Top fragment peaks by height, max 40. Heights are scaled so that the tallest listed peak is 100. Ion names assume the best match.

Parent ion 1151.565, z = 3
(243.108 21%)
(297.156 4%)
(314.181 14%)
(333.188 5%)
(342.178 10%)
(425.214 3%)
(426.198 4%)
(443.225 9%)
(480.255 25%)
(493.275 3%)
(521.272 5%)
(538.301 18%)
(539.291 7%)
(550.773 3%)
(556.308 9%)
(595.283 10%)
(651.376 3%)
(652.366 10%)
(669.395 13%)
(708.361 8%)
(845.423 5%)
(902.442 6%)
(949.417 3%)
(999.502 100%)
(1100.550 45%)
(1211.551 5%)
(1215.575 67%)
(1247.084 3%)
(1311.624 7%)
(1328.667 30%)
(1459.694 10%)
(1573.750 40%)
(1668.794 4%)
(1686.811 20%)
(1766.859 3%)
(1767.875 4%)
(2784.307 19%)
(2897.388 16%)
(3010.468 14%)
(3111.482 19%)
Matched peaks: 333.19 -> y3 +TGR; 480.26 -> y4 +F; 595.28 -> y5 +D; 708.36 -> y6 +I; 845.42 -> y7 +H; 902.44 -> y8 +G; 999.50 -> y9 +P; 1100.55 -> y10 +T; 550.77 -> y10(2+); 1215.58 -> y11 +D; 1328.67 -> y12 +I; 1459.69 -> y13 +M; 1573.75 -> y14 +N; 1686.81 -> y15 +I; 2784.31 -> y24; 2897.39 -> y25 +L; 3010.47 -> y26 +L; 3111.48 -> y27 +T; 243.11 -> b3 +GAN; 342.18 -> b4 +V; 443.23 -> b5 +T; 556.31 -> b6 +L; 669.40 -> b7 +L; 1766.86 -> b16; 1311.62 -> y12-17; 1668.79 -> y15-18; 1767.88 -> y16-18; 425.21 -> b5-18; 426.20 -> b5-17; 538.30 -> b6-18; 539.29 -> b6-17; 651.38 -> b7-18; 652.37 -> b7-17; 314.18 -> a4
Best candidate: GANVTLLYENEGKDYVINMIDTPGHIDFTGR
Posterior probability: 99%
Alternative assignments: none in contention
Chemical formula: C152H234N40O50S; Monoisotopic mass: 3451.6718 Da; Share of listed intensity explained: 96%; Bonds covered: 18 of 30; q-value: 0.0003; Protein: Elongation factor 2 (fusA, A0A060HQK7); Measured neutral mass: 3451.673 Da; Residues the ladder does not order: G1-N3, Y8-V16, T29-R31

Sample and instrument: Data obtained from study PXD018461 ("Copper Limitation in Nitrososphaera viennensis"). Organism of origin: Nitrososphaera viennensis EN76. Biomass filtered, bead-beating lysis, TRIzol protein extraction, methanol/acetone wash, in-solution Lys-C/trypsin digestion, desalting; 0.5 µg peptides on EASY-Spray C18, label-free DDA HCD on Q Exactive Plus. Recorded for this sample: strain: EN76; material: cells; treatment: copper limitation (TETA chelator); time: 13 days; extract: TRIzol protein extract. The digesting enzyme was trypsin. For these measurements the instrument was Q Exactive Plus. Fragment m/z values are singly charged equivalents where a charge could be assigned, and as recorded otherwise.